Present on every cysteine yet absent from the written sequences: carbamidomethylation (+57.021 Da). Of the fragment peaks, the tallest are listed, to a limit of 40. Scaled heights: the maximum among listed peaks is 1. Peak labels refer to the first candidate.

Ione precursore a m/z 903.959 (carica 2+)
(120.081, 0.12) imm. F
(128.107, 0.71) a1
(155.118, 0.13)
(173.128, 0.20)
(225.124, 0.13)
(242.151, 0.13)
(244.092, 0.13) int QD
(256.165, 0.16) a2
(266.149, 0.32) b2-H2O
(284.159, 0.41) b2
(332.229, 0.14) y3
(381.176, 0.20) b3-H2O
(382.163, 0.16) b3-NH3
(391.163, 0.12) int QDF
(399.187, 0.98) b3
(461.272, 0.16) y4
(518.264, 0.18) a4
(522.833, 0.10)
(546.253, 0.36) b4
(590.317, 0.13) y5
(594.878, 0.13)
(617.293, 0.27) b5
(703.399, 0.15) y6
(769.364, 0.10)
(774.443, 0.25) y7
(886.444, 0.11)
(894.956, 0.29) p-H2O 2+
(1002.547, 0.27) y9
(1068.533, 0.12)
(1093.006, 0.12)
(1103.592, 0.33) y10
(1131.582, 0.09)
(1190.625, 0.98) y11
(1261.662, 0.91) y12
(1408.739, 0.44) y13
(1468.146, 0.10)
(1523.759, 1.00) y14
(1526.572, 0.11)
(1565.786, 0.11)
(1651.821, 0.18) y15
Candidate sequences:
* (+42.01)-LQDFASTVEALEEGKK | confident, 99%
Modifications: acetylation on the N-terminus
Formula: C79H127N19O29
Intensity explained: 85%
Cleavages seen: 12 of 15
Source protein: Myosin-11 (MYH11, P35749)
Position in protein: 1380-1395
Precursor neutral mass: 1805.903 Da
Stretches of unproven order: V8-E9, G14-K16

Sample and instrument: Material from Homo sapiens was analysed. For digestion, trypsin was used. Method used for fragmentation: HCD.